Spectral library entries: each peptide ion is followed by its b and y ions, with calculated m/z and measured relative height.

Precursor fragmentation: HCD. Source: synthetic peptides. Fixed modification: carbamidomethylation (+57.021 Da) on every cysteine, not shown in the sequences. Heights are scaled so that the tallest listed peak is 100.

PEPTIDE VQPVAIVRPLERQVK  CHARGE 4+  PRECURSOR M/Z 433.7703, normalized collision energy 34
• 147.113 — 3 = y1+
• 228.134 — 12 = b2+
• 435.264 — 1 = y7++
• 436.942 — 2 = y11+++
• 469.965 — 1 = y12+++
• 496.300 — 2 = b13+++
• 502.316 — 6 = y13+++
• 513.314 — 2 = y8++
• 530.341 — 2 = y4+
• 562.849 — 8 = y9++
• 619.391 — 15 = y10++
• 654.909 — 100 = y11++
• 704.443 — 49 = y12++
• 869.520 — 6 = y7+

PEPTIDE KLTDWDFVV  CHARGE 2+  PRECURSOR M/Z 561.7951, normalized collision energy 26
• 118.086 — 27 = y1+
• 217.155 — 12 = y2+
• 343.234 — 2 = b3+
• 380.187 — 2 = b6++
• 453.721 — 3 = b7++
• 458.261 — 2 = b4+
• 644.340 — 4 = b5+
• 759.367 — 38 = b6+
• 906.436 — 100 = b7+
• 1005.504 — 57 = b8+

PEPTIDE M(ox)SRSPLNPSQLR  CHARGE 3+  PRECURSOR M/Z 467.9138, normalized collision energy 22
• 175.119 — 2 = y1+
• 288.134 — 12 = b5++
• 288.203 — 1 = y2+
• 300.677 — 64 = y5++
• 344.676 — 16 = b6++
• 357.698 — 13 = y6++
• 401.697 — 42 = b7++
• 416.262 — 6 = y3+
• 450.224 — 2 = b8++
• 478.208 — 3 = b4+
• 503.294 — 11 = y4+
• 584.333 — 2 = y10++
• 600.346 — 100 = y5+
• 627.849 — 3 = y11++
• 688.345 — 32 = b6+
• 714.389 — 21 = y6+
• 802.388 — 24 = b7+

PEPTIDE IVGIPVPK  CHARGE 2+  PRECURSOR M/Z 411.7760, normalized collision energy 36
• 147.113 — 8 = y1+
• 213.160 — 8 = b2+
• 244.166 — 100 = y2+
• 270.181 — 8 = b3+
• 343.234 — 2 = y3+
• 440.287 — 17 = y4+
• 610.392 — 6 = y6+
• 709.461 — 3 = y7+

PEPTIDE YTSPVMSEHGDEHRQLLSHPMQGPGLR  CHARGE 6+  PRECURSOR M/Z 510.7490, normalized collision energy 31
• 175.119 — 39 = y1+
• 221.642 — 42 = y4++
• 250.153 — 4 = y5++
• 265.118 — 29 = b2+
• 288.203 — 16 = y2+
• 345.224 — 100 = y3+
• 352.150 — 5 = b3+
• 428.229 — 95 = y8++
• 442.277 — 53 = y4+
• 449.203 — 19 = b4+
• 496.758 — 11 = y9++
• 499.299 — 71 = y5+
• 548.271 — 12 = b5+
• 576.314 — 27 = y15+++
• 619.328 — 19 = y16+++
• 627.357 — 92 = y6+
• 657.671 — 4 = y17+++
• 676.678 — 40 = y18+++
• 679.312 — 3 = b6+
• 722.364 — 34 = y19+++
• 758.398 — 35 = y7+
• 765.378 — 11 = y20+++
• 794.389 — 28 = y21+++
• 838.069 — 17 = y22+++
• 855.451 — 48 = y8+

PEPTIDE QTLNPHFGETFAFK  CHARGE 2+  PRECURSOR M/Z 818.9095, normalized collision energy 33
• 147.113 — 73 = y1+
• 230.114 — 58 = b2+
• 294.181 — 100 = y2+
• 343.198 — 25 = b3+
• 365.218 — 37 = y3+
• 457.241 — 17 = b4+
• 512.287 — 19 = y4+
• 542.267 — 46 = y9++
• 590.793 — 61 = y10++
• 613.334 — 22 = y5+
• 647.814 — 6 = y11++
• 691.352 — 9 = b6+
• 704.356 — 6 = y12++
• 742.377 — 8 = y6+
• 754.880 — 7 = y13++
• 799.398 — 63 = y7+
• 838.421 — 8 = b7+
• 946.467 — 75 = y8+
• 1024.485 — 5 = b9+
• 1083.526 — 39 = y9+
• 1180.579 — 98 = y10+
• 1272.601 — 5 = b11+
• 1294.621 — 14 = y11+
• 1343.638 — 6 = b12+
• 1407.706 — 11 = y12+
• 1490.706 — 3 = b13+